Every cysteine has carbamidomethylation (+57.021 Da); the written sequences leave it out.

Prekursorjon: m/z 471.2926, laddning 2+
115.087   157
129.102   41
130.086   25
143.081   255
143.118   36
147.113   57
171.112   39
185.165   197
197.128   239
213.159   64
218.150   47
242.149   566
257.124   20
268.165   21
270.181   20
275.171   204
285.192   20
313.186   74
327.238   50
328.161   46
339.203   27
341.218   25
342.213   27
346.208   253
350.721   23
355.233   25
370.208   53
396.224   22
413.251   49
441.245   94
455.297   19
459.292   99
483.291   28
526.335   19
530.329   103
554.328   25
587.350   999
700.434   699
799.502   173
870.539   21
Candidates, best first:
#1 AAVLGAIAGAK: 0.99
Modifications: none
Mass error: +0.1 ppm
Share of listed intensity explained: 87%
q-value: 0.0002
Protein match: Fructose-bisphosphate aldolase (fbaA, B9L8T6)
Location: 79-89
Precursor neutral mass: 940.571 Da
Fragment ions:
115.087   157 = a2
129.102   41 = y1-H2O
130.086   25 = y1-NH3
143.081   255 = b2
143.118   36 = internal AV-CO
147.113   57 = y1
171.112   39 = internal AV
185.165   197 = internal VL-CO
197.128   239 = ?
213.159   64 = internal VL
218.150   47 = y2
242.149   566 = b3
257.124   20 = ?
268.165   21 = ?
270.181   20 = internal VLG
275.171   204 = y3
285.192   20 = ?
313.186   74 = internal GAIA
327.238   50 = a4
328.161   46 = ?
339.203   27 = ?
341.218   25 = internal AVLG
342.213   27 = ?
346.208   253 = y4
350.721   23 = y8^2
355.233   25 = b4
370.208   53 = ?
396.224   22 = ?
413.251   49 = ?
441.245   94 = ?
455.297   19 = a6
459.292   99 = y5
483.291   28 = b6
526.335   19 = ?
530.329   103 = y6
554.328   25 = ?
587.350   999 = y7
700.434   699 = y8
799.502   173 = y9
870.539   21 = y10

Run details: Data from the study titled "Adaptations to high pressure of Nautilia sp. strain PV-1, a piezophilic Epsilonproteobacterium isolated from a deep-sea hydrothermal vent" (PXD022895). The sample was sourced from Nautilia sp. PV-1. The study examines how hydrostatic pressure affects protein expression in a piezophilic, thermophilic, chemolithoautotrophic deep-sea vent bacterium. Cells were grown in a high-pressure continuous culture at high pressure (20 MPa) and low pressure, and in low-pressure batch culture, and compared by label-free spectral-counting proteomics with two biological and two technical replicates. Digest: trypsin. MS/MS acquired on Q Exactive HF.